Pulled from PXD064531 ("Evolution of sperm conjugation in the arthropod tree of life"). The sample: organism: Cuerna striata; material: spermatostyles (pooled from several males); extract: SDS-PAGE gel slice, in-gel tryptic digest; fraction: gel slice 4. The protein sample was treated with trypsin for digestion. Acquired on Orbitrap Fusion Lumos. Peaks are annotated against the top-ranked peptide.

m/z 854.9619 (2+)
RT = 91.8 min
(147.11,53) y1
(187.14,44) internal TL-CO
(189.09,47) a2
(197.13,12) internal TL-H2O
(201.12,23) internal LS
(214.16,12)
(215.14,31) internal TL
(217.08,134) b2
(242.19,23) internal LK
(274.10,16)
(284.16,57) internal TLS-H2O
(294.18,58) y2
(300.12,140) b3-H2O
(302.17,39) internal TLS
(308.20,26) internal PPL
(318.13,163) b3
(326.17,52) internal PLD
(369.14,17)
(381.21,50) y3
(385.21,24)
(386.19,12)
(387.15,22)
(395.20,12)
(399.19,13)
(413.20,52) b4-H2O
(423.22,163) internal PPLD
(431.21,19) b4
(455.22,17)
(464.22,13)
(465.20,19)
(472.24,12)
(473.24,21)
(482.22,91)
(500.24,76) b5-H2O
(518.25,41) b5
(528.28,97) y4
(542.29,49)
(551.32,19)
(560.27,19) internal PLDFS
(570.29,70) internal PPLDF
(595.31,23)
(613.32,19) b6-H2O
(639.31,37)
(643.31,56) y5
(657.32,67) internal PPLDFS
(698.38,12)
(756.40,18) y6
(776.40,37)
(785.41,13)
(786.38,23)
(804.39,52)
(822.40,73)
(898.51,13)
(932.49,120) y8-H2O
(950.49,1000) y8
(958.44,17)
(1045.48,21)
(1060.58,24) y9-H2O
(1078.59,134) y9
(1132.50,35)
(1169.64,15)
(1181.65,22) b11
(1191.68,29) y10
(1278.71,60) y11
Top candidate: SETLSLKPPLDFSFK (prob. 0.99)
Monoisotopic mass: 1707.9083 Da
Precursor error: +0.5 ppm
Share of listed intensity explained: 80%
Bonds covered: 12 of 14
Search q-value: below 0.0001
Neutral mass: 1707.909 Da
Residues whose order the peaks leave open: S1-E2